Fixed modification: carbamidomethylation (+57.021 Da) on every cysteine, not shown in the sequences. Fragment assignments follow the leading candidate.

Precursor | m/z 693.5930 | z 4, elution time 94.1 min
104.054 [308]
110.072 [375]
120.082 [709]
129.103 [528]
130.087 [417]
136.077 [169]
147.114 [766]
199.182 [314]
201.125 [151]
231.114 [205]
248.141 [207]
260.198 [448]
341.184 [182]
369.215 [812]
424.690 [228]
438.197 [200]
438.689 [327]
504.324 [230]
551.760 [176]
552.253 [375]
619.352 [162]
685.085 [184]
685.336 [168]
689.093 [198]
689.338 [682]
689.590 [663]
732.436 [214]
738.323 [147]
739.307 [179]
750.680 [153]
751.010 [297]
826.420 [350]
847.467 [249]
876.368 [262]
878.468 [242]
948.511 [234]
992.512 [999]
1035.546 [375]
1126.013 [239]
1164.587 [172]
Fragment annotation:
ion	m/z
y1 +K	147.114
y2 +I	260.198
y4 +ML	504.324
y5 +D	619.352
y6 +L	732.436
y7 +D	847.467
y8 +T	948.511
y9 +S	1035.546
y10 +E	1164.587
y14 2+	826.420
y1-H2O	129.103
y1-NH3	130.087
b6-H2O	738.323
b6-NH3	739.307
b7-NH3	876.368
b7-H2O 2+	438.197
b7-NH3 2+	438.689
b9-H2O 2+	551.760
b9-NH3 2+	552.253
b19-NH3 2+	1126.013
a2	248.141
precursor-H2O 4+	689.093
precursor-NH3 4+	689.338
int. PDK	341.184
imm(M)	104.054
imm(H)	110.072
imm(F)	120.082
precursor-NH3 4+ isotope	689.590
Match: QFDHLN(+0.98)HLNPDKFESTDLDMLIK
Chance of being right: 0.65
Close rivals: Q(+0.98)FDHLNHLNPDKFESTDLDMLIK - 0.20; other - 0.15
Taxon: Homo sapiens

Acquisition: organism=Homo sapiens. Sample conditions: material: saliva; clinical group: healthy. enzyme=trypsin. Tandem mass spectra were obtained by HCD.